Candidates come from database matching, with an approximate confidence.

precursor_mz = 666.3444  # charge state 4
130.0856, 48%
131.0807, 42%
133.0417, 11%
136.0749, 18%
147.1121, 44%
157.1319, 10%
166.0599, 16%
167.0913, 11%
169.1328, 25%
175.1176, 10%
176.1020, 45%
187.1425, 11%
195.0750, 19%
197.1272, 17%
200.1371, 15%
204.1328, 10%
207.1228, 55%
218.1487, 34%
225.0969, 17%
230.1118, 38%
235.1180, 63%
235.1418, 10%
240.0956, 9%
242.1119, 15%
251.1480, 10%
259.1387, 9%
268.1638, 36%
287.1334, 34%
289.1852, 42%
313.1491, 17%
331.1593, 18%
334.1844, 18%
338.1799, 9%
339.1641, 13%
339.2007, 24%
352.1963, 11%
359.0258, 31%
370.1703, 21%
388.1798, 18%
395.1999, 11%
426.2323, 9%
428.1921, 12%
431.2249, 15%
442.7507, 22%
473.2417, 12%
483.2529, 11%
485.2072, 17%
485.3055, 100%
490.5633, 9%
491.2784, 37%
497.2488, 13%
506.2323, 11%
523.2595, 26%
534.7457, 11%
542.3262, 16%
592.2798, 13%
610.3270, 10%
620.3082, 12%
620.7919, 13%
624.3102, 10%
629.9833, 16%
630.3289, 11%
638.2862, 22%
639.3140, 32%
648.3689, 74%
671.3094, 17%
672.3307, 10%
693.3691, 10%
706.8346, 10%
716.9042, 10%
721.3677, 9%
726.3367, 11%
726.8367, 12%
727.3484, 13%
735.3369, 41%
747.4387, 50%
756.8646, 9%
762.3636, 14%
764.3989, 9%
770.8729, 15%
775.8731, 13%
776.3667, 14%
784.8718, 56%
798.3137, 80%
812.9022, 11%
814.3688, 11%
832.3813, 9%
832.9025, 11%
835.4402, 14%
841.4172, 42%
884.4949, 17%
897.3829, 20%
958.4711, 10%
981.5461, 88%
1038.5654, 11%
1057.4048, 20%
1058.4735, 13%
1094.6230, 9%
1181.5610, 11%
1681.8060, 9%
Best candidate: (+57.02)-TQTIHSTYSHQQVIPHVYPVAAK
Assignment confidence: 0.40
Competing matches: TQTIH(+57.02)STYSHQQVIPHVYPVAAK - 0.30; TQTIHSTYSH(+57.02)QQVIPHVYPVAAK - 0.10
The peaks do not settle the modification site.
Neutral mass: 2661.348 Da
Matched peaks for the first candidate:
147.1121: y1
218.1487: y2
289.1852: y3
485.3055: y5
648.3689: y6
747.4387: y7
884.4949: y8
442.7507: y8^2
981.5461: y9
491.2784: y9^2
1094.6230: y10
721.3677: y19^3
835.4402: y22^3
287.1334: b2
388.1798: b3
671.3094: b11^2
735.3369: b12^2
490.5633: b12^3
784.8718: b13^2
1681.8060: b14
841.4172: b14^2
958.4711: b16^2
639.3140: b16^3
672.3307: b17^3
130.0856: y1-NH3
200.1371: y2-H2O
716.9042: y13-NH3^2
370.1703: b3-H2O
483.2529: b4-H2O
620.3082: b5-H2O
1058.4735: b9-H2O
726.3367: b12-H2O^2
775.8731: b13-H2O^2
776.3667: b13-NH3^2
832.9025: b14-NH3^2
131.0807: a1
259.1387: a2
169.1328: int. PV-CO
197.1272: int. PV
207.1228: int. PH-CO
225.0969: int. HS
230.1118: int. QT
235.1180: int. PH
251.1480: int. IH
268.1638: int. PVA
334.1844: int. PHV
338.1799: int. IHS
339.2007: int. PVAA
352.1963: int. TIH
431.2249: int. YPVA
497.2488: int. PHVY
693.3691: int. PHVYPV
136.0749: Imm-Y
726.8367: b12-H2O^2+i

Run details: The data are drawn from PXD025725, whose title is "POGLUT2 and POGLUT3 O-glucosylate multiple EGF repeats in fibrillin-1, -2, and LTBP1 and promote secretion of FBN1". Taxonomy: Homo sapiens. Sample conditions: strain: HEK293T; material: recombinant protein purified from conditioned medium; genotype: wild type; protein: LTBP1. The peptides come from proteins digested with trypsin. Acquisition: HCD on Q Exactive.